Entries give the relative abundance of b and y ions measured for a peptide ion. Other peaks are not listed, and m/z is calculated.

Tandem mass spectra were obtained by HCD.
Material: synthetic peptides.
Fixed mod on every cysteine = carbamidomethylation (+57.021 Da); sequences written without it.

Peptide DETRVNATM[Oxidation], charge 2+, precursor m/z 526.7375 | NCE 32
166.053 = 1000 = y1
887.422 = 338 = b8
786.374 = 274 = b7
267.101 = 262 = y2
715.337 = 212 = b6
502.226 = 109 = b4
808.398 = 96 = y7
245.077 = 78 = b2
601.294 = 62 = b5
338.138 = 51 = y3
393.691 = 27 = b7++
707.350 = 26 = y6
358.172 = 16 = b6++
444.215 = 13 = b8++
346.124 = 9 = b3

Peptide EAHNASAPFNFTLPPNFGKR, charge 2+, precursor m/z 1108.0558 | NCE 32
815.452 = 1000 = y7
338.146 = 313 = b3
681.295 = 286 = b7
523.226 = 272 = b5
610.258 = 194 = b6
452.189 = 177 = b4
175.119 = 148 = y1
928.536 = 127 = y8
718.399 = 92 = y6
1692.886 = 88 = y15
1400.659 = 87 = b13

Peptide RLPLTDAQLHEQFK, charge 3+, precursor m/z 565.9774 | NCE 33
696.404 = 1000 = b6
688.341 = 611 = y5
480.329 = 375 = b4
895.500 = 367 = b8
701.875 = 364 = b12++
551.282 = 322 = y4
801.425 = 314 = y6
637.846 = 298 = b11++
344.674 = 290 = y5++
767.441 = 281 = b7
270.192 = 243 = b2
147.113 = 242 = y1
500.764 = 217 = y8++
1008.584 = 194 = b9
573.325 = 173 = b10++
294.181 = 169 = y2
581.377 = 141 = b5
401.216 = 125 = y6++
422.240 = 121 = y3
384.224 = 105 = b7++
184.126 = 99 = b3++
348.706 = 75 = b6++
775.410 = 71 = b13++
929.484 = 71 = y7
1115.548 = 42 = y9
1000.521 = 39 = y8
291.192 = 34 = b5++
713.870 = 32 = y12++
465.246 = 30 = y7++
504.795 = 28 = b9++
448.253 = 28 = b8++
367.245 = 27 = b3
558.278 = 25 = y9++
608.801 = 23 = y10++
240.668 = 22 = b4++
1216.596 = 18 = y10
770.412 = 11 = y13++
1145.643 = 9 = b10
1274.685 = 6 = b11
665.344 = 5 = y11++

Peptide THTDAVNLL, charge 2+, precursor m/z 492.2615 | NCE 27
739.337 = 1000 = b7
625.294 = 332 = b6
526.226 = 291 = b5
852.421 = 209 = b8
132.102 = 146 = y1
245.186 = 142 = y2
370.172 = 76 = b7++
313.151 = 72 = b6++
239.114 = 51 = b2
426.714 = 39 = b8++
455.188 = 27 = b4
340.162 = 16 = b3
359.229 = 15 = y3
263.616 = 3 = b5++

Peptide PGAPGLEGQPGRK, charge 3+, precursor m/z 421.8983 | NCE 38
457.288 = 1000 = y4
155.081 = 731 = b2
380.193 = 506 = b5
493.277 = 333 = b6
226.119 = 325 = b3
642.368 = 302 = y6
771.411 = 176 = y7
519.788 = 164 = y10++
941.516 = 144 = y9
360.235 = 144 = y3
147.113 = 141 = y1
229.148 = 135 = y4++
323.171 = 75 = b4
585.347 = 66 = y5
471.262 = 59 = y9++